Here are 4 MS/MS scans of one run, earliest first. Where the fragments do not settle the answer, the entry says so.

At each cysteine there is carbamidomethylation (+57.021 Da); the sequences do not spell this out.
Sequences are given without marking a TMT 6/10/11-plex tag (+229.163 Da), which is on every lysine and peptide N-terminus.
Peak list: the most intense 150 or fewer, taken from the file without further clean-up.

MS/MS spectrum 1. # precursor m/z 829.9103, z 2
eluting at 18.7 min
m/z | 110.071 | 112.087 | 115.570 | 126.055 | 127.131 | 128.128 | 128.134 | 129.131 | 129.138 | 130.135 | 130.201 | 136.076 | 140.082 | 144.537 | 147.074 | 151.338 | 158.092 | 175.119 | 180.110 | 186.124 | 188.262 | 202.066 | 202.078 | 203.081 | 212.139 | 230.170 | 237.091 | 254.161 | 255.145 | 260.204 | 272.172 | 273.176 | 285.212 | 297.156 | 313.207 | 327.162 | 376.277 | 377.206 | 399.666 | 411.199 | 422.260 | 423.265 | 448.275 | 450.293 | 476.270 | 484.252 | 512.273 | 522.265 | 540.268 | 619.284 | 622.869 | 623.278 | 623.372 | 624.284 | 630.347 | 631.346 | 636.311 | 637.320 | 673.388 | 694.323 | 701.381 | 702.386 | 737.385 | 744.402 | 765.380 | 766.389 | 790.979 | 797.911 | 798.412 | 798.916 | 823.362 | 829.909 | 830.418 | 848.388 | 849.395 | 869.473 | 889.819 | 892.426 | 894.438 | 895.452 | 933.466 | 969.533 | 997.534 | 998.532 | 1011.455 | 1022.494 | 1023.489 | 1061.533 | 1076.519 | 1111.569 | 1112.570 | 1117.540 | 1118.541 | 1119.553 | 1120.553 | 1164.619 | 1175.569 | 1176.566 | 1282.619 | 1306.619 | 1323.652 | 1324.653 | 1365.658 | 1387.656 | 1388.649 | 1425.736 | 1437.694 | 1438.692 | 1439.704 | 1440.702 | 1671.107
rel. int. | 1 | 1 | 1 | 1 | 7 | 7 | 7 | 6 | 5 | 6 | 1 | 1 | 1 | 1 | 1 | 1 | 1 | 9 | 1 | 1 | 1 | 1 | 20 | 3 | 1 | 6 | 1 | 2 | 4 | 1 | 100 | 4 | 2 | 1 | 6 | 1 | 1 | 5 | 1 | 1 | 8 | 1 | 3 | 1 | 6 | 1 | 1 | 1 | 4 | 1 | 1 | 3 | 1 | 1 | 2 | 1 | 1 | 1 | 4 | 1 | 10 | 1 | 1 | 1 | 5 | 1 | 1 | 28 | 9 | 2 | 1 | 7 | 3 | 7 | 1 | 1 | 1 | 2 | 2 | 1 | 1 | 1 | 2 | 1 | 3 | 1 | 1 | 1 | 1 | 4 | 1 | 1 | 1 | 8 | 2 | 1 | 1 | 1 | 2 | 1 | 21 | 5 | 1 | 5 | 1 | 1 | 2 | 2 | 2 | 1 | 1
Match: M[Oxidation]YPGAPAQNPDPR
Estimated confidence: 90%
Alternatives: nothing close
Molecular formula: C69[13C]4H112N19[15N]O22S; Monoisotopic mass: 1657.8085 Da
Matched peaks: y2 (272.172), prec-CH4SO(2+) (797.911), b11-CH4SO (1323.652), b5-CH4SO (701.381), y1 (175.119), prec-CH4SO(2+) 13C (798.412), y11 (1119.553), reporter ion (127.131), reporter ion (128.128), reporter ion (128.134), prec(2+) (829.909), b2-CH4SO (476.270), cleaved tag (230.170), reporter ion (129.131), reporter ion (130.135), b11-CH4SO 13C (1324.653), b1 (377.206), b11 (1387.656), b5 (765.380), reporter ion (129.138), y2-NH3 (255.145), y2 13C (273.176), b2 (540.268), b9-CH4SO (1111.569), int PAQNPD (623.278), prec(2+) 13C (830.418), y8 (894.438), b4-CH4SO (630.347), y12 (1282.619), b8-CH4SO (997.534), y2-H2O (254.161), prec-CH4SO(2+) 13C2 (798.916), y11 13C (1120.553), b11 13C (1388.649), a2 (512.273), int PAQ (297.156), b7-CH4SO (869.473), b5-CH4SO 13C (702.386), y1-NH3 (158.092), int PAQN (411.199), b8 (1061.533), a5 (737.385), b9-CH4SO 13C (1112.570), b9 (1175.569), int PGAPAQ (522.265), y10 (1022.494), b8-CH4SO 13C (998.532), b7 (933.466), b9 13C (1176.566), imm Y (136.076), y4 (484.252), b4-CH4SO 13C (631.346), imm R-NH3 (112.087), y10 13C (1023.489), int PAQNPD 13C (624.284), b5 13C (766.389)

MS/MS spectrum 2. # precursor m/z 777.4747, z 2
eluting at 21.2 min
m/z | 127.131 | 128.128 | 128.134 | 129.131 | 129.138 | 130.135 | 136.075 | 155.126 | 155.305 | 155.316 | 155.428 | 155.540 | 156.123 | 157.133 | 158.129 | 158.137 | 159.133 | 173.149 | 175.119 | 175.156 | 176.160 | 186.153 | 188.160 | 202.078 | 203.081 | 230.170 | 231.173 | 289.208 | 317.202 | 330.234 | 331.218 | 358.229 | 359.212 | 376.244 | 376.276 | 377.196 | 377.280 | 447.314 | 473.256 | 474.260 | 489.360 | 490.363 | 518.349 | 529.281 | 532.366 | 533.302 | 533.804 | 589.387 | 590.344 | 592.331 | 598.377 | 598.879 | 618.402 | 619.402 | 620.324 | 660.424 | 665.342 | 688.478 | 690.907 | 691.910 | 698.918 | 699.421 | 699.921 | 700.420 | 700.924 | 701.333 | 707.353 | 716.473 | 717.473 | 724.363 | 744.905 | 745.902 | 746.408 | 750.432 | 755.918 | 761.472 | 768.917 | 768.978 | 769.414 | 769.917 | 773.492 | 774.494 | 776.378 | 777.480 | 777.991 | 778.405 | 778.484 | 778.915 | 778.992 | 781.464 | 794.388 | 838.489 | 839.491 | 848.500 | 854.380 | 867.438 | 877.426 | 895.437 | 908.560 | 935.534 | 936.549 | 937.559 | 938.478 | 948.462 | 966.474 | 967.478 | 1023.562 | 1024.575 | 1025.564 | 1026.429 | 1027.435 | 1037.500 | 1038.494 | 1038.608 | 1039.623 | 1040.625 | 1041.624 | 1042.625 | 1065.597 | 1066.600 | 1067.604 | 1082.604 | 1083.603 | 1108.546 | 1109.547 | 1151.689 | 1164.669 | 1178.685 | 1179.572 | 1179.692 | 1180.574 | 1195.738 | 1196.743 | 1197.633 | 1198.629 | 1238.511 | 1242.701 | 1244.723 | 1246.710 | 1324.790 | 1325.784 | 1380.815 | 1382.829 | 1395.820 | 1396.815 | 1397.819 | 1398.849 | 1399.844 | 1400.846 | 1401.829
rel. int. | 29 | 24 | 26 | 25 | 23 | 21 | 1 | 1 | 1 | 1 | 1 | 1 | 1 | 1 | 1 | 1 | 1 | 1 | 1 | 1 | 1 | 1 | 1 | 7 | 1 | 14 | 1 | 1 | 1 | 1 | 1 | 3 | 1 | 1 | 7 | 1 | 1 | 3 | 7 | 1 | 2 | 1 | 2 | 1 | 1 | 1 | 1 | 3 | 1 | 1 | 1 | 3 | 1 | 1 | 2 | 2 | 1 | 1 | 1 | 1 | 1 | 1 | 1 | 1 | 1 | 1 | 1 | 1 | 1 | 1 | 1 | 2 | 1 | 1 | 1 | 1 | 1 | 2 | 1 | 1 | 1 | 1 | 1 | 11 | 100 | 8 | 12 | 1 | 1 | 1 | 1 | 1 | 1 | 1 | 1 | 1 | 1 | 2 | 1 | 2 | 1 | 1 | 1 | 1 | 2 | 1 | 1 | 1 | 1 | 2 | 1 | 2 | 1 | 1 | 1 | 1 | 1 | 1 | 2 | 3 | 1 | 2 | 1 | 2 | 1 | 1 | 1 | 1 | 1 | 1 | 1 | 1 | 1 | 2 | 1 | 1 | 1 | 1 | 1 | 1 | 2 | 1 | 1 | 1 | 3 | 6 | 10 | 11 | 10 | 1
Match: EKGYEIK
Estimated confidence: 70%
Alternatives: nothing close
Matched peaks: reporter ion (127.131), reporter ion (128.134), reporter ion (129.131), reporter ion (128.128), reporter ion (129.138), reporter ion (130.135), cleaved tag (230.170), prec(2+) (777.480), y1 (376.276), y2 (489.360), b5 (1065.597), cleaved tag 13C (231.173), y1 13C (377.280), y2 13C (490.363), b4 (936.549), b2 (716.473), y5 (838.489), b1 (359.212), y6(2+) (598.377), b2 13C (717.473), b4 13C (937.559), y3 (618.402), b6 (1178.685), a1 (331.218), a2 (688.478), b5(2+) (533.302), imm Y (136.075), y6 (1195.738), b3 (773.492), a4 (908.560), y3 13C (619.402), b3 13C (774.494), y4 (781.464)

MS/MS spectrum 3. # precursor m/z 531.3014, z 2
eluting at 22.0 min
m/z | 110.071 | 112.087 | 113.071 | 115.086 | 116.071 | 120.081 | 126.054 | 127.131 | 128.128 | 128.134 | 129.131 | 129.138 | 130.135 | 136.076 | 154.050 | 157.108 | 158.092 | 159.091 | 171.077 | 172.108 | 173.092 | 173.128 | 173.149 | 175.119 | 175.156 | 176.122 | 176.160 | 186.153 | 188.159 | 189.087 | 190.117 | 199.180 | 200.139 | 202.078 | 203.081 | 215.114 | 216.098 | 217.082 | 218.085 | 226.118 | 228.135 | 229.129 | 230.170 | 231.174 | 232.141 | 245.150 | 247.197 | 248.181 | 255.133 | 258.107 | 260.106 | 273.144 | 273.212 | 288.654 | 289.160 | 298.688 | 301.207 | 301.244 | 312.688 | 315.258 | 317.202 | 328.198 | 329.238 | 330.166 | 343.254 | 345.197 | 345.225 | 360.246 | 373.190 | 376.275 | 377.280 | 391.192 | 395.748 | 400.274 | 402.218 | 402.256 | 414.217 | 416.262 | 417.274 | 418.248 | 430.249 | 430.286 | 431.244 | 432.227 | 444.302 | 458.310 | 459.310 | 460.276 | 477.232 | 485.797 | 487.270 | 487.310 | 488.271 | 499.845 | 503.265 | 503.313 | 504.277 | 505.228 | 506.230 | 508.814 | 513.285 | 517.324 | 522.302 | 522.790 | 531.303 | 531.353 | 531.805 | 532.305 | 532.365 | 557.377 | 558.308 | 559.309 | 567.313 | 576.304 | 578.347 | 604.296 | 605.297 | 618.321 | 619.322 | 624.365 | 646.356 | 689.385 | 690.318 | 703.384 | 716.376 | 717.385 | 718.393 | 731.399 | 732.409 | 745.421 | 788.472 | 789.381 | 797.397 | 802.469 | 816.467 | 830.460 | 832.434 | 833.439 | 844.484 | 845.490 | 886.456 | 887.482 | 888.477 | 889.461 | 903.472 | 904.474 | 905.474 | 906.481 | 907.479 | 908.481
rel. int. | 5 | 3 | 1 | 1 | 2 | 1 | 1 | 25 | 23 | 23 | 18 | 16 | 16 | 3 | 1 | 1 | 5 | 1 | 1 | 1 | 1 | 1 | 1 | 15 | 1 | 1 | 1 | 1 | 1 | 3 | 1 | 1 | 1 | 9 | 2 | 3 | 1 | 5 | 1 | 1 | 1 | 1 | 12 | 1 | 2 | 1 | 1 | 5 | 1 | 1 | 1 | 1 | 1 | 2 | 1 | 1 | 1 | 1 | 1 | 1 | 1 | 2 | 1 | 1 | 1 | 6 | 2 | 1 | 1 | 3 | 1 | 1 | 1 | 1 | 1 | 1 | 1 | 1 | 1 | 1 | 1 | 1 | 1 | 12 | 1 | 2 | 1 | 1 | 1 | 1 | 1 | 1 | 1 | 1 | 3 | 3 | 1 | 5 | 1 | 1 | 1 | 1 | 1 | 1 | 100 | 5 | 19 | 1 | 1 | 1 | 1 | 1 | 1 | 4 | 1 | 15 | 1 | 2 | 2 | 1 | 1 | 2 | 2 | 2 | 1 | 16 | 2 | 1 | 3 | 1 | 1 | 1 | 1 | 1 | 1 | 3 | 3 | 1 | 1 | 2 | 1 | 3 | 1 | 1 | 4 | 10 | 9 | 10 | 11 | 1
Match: DCVIIGR
Estimated confidence: 85%
Alternatives: nothing close
Molecular formula: C42[13C]4H81N12[15N]O13S; Monoisotopic mass: 1060.5902 Da
Matched peaks: prec(2+) (531.303), reporter ion (127.131), reporter ion (128.134), reporter ion (128.128), prec(2+) 13C (531.805), reporter ion (129.131), reporter ion (129.138), reporter ion (130.135), b4 (717.385), b3 (604.296), y1 (175.119), cleaved tag (230.170), b1 (345.197), b2 (505.228), y1-NH3 (158.092), a3 (576.304), b5 (830.460), y2-NH3 (215.114), imm R-NH3 (112.087), b6 (887.482), b4 13C (718.393), y3-NH3 (328.198), a4 (689.385), y3 (345.225), y4 (458.310), y2 (232.141), prec-H2O(2+) (522.302), int CVI (373.190), a1 (317.202), b3 13C (605.297), cleaved tag 13C (231.174), prec(2+) 13C2 (532.305), a2 (477.232), b2 13C (506.230), y5 (557.377), y1 13C (176.122), y1-H2O (157.108), prec-NH3(2+) (522.790), a5 (802.469), y4 13C (459.310)

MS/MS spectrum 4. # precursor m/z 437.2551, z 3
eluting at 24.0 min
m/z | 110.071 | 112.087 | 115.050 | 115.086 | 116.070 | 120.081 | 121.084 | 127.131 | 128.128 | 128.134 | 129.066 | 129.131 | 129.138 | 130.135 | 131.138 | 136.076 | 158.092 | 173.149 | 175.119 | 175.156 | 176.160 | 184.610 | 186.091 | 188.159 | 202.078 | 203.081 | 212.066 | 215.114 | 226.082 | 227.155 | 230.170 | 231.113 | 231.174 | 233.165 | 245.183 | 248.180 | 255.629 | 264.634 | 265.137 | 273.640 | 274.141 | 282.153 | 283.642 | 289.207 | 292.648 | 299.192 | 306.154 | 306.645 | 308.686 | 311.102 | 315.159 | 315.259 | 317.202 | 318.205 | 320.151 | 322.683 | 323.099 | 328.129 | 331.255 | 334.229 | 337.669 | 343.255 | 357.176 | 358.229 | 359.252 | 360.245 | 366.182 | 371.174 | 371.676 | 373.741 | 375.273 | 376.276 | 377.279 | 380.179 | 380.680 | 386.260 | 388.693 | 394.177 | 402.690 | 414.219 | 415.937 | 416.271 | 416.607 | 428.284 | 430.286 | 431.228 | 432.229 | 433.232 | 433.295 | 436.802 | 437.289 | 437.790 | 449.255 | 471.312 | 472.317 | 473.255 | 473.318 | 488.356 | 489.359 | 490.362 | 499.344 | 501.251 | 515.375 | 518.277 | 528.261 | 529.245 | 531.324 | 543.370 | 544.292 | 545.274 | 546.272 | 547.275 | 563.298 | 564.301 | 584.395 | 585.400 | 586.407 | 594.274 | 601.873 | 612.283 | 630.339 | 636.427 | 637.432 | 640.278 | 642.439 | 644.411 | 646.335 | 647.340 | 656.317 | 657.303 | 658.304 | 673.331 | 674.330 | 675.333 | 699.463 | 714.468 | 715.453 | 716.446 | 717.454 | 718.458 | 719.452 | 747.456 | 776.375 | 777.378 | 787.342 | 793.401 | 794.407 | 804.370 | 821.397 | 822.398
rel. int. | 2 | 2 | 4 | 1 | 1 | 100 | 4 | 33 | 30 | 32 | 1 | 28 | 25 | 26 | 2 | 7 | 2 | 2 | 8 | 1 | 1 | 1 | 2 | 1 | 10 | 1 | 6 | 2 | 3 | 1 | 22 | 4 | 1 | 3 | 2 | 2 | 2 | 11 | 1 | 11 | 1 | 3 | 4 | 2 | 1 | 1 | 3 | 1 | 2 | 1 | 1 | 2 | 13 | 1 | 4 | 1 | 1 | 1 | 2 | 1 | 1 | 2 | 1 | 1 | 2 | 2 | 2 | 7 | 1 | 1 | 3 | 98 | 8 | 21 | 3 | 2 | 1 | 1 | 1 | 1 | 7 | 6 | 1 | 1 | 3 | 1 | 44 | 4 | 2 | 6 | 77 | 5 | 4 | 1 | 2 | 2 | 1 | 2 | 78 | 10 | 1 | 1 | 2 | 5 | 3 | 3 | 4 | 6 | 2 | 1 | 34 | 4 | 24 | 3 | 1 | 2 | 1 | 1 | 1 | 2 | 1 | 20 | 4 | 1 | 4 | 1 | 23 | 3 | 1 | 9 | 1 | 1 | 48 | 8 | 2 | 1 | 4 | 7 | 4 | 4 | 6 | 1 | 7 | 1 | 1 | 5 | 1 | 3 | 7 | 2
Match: SDNQFIK
Estimated confidence: 85%
Alternatives: nothing close
Molecular formula: C53[13C]8H98N12[15N]2O17; Monoisotopic mass: 1308.7443 Da
Matched peaks: imm F (120.081), y1 (376.276), y2 (489.359), b4 (674.330), b2 (432.229), b3 (546.272), reporter ion (127.131), reporter ion (128.134), reporter ion (128.128), reporter ion (129.131), reporter ion (130.135), reporter ion (129.138), a4 (646.335), cleaved tag (230.170), y3 (636.427), b1 (317.202), y2 13C (490.362), b4-NH3 (657.303), y1 13C (377.279), b4 13C (675.333), b5 (821.397), a5 (793.401), a3 (518.277), b3 13C (547.275), imm F 13C (121.084), b2 13C (433.232), y3 13C (637.432), a4 13C (647.340), b5-NH3 (804.370), b3-H2O (528.261), b3-NH3 (529.245), y2(2+) (245.183), reporter ion (131.138), a1 (289.207), y1-NH3 (359.252), b5 13C (822.398), a5 13C (794.407), b2-H2O (414.219), b1 13C (318.205), b4-NH3 13C (658.304), cleaved tag 13C (231.174), b4-H2O (656.317), y4-NH3 (747.456)

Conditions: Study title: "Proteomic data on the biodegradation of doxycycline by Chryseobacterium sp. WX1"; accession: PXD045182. organism=Chryseobacterium sp. P567. Sample conditions: strain: WX1; material: cells; time: 24 h; medium: doxycycline degradation medium. Digested with trypsin. Acquisition details: instrument Orbitrap Exploris 480, fragmentation HCD.